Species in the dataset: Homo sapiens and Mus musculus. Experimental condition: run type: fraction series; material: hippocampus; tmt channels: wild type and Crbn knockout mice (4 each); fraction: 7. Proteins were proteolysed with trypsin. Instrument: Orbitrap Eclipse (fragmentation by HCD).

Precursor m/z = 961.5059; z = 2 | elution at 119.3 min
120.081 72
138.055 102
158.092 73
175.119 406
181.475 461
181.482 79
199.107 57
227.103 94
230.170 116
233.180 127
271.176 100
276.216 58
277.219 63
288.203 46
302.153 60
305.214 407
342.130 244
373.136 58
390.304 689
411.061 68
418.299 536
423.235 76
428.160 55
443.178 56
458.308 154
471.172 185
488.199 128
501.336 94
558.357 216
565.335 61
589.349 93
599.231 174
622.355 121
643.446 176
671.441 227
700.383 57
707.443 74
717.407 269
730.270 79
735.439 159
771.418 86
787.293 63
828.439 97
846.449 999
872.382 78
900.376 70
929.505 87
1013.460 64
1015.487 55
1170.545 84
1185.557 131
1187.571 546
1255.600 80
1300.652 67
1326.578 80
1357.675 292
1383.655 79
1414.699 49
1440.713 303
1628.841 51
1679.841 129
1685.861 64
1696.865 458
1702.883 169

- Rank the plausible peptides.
  (tmtpro)-IM(ox)GIPEDEQMGLLR
Probability correct: 99%

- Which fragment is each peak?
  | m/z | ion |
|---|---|
| 158.092 | y(1)-NH3 |
| 175.119 | y(1) |
| 199.107 | int(PE-CO) |
| 227.103 | int(PE) |
| 271.176 | y(2)-NH3 |
| 288.203 | y(2) |
| 302.153 | int(MGL) |
| 305.214 | whole tag |
| 342.130 | int(PED) |
| 373.136 | int(DEQ) |
| 390.304 | a(1) |
| 418.299 | b(1) |
| 458.308 | y(4) |
| 471.172 | int(PEDE) |
| 501.336 | b(2)-CH4SO |
| 558.357 | b(3)-CH4SO |
| 565.335 | b(2) |
| 589.349 | y(5) |
| 599.231 | int(PEDEQ) |
| 622.355 | b(3) |
| 671.441 | b(4)-CH4SO |
| 700.383 | y(6)-NH3 |
| 707.443 | a(4) |
| 717.407 | y(6) |
| 730.270 | int(PEDEQM) |
| 735.439 | b(4) |
| 828.439 | y(7)-H2O |
| 846.449 | y(7) |
| 929.505 | precursor-CH4SO^2 |
| 1170.545 | y(10)-NH3 |
| 1187.571 | y(10) |
| 1300.652 | y(11) |
| 1357.675 | y(12) |
| 1440.713 | y(13)-CH4SO |